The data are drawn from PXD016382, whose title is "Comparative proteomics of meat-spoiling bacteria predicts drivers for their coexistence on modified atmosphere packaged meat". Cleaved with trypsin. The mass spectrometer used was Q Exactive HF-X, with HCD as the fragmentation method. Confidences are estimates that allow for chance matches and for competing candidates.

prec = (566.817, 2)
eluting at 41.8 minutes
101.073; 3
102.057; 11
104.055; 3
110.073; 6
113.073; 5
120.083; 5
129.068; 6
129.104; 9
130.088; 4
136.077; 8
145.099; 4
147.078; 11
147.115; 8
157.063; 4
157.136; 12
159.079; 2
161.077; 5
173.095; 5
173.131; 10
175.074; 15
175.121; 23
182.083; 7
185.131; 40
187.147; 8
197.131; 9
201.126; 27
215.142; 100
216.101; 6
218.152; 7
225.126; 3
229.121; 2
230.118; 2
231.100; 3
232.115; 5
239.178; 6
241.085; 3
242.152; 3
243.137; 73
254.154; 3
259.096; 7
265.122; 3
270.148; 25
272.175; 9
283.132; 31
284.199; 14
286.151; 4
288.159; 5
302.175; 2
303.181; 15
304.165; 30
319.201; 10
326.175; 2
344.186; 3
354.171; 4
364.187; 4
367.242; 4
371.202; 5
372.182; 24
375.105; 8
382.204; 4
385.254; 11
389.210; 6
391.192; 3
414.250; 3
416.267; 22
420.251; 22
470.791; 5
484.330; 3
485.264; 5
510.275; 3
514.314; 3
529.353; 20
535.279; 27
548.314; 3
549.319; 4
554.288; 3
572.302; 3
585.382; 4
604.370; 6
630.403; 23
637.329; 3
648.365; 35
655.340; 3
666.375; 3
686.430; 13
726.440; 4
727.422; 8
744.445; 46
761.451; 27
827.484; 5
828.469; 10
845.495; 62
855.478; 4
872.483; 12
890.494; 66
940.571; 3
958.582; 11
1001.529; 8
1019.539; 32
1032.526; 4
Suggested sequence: IEELLDTTAK
Match confidence: 99%
PTMs: none; Molecular formula: C49H85N11O19; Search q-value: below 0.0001; Neutral mass: 1131.619 Da; Residues the ladder does not order: none
Labelled peaks:
  102.057 Imm-E
  129.104 y1-H2O
  130.088 y1-NH3
  145.099 int TA-CO
  147.115 y1
  173.095 int TA
  201.126 y2-NH3
  215.142 a2
  218.152 y2
  225.126 b2-H2O
  229.121 int LD
  231.100 int EE-CO
  241.085 int EE-H2O
  243.137 b2
  259.096 int EE
  302.175 y3-NH3
  319.201 y3
  344.186 a3
  354.171 b3-H2O
  372.182 b3
  420.251 y4
  485.264 b4
  510.275 y9++
  535.279 y5
  648.365 y6
  761.451 y7
  872.483 y8-H2O
  890.494 y8
  1001.529 y9-H2O
  1019.539 y9
Apparently also in the isolation window: SSLTNTLIQR, charge 2, m/z 566.83; its peaks: b2 175.074, y1 175.121, b3 288.159, y2 303.181, b4 389.210, y3 416.267, y4 529.353, y5 630.403, y6 744.445, y7 845.495, y8 958.582